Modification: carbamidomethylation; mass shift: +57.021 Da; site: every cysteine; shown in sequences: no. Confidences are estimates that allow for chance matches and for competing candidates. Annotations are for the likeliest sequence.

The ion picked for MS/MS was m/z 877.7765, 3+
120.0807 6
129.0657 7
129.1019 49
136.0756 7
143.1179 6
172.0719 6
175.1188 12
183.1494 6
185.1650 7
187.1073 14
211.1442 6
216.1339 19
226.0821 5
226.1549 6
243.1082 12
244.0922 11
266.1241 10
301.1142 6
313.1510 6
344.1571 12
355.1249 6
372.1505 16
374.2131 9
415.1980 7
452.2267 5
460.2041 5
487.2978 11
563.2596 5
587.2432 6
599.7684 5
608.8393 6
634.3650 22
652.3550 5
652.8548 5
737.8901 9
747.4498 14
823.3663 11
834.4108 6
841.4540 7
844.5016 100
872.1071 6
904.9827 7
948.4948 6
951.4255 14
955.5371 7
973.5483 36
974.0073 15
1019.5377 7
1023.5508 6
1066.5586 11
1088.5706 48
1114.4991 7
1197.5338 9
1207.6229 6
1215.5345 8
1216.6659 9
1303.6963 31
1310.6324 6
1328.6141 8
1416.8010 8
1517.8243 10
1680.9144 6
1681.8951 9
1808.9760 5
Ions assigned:
120.0807 imm. F
129.0657 b2
136.0756 imm. Y
172.0719 int GN
175.1188 y1
183.1494 int PL-28
187.1073 int SV
211.1442 int PL
216.1339 int SK
226.0821 b3-17
243.1082 b3
244.0922 int NE
266.1241 int HQ
301.1142 int GNE
344.1571 a4
355.1249 b4-17
372.1505 b4
374.2131 y3
452.2267 int QSVH
460.2041 int SKDE
487.2978 y4
587.2432 b6
608.8393 y10^2+
634.3650 y5
652.3550 y11^2+
652.8548 y11^2+ isotope
747.4498 y6
823.3663 b8
844.5016 y7
872.1071 precursor-17^3+
904.9827 y15^2+
951.4255 b9
955.5371 y8-18
973.5483 y8
1066.5586 y18^2+
1088.5706 y9
1114.4991 b10
1197.5338 b11-18
1215.5345 b11
1216.6659 y10
1303.6963 y11
1328.6141 b12
1517.8243 y13
Rank 1: AGNEQSVHQYTISKDEPLFLQAR, very strong
Formula: C115H179N33O38 | Intensity explained: 76% | Protein match: Nebulin-related-anchoring protein (NRAP, Q86VF7) | Location: 753-775 | Observed mass: 2630.308 Da

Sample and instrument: The origin of the sample is Homo sapiens. Experimental condition: clinical group: histologically normal; time: fetal; material: heart; extract: basic reversed-phase peptide fractionation; method: basic reversed-phase fractionation, LTQ Orbitrap Elite; fraction: 03. Protease used: trypsin. The method of fragmentation was HCD.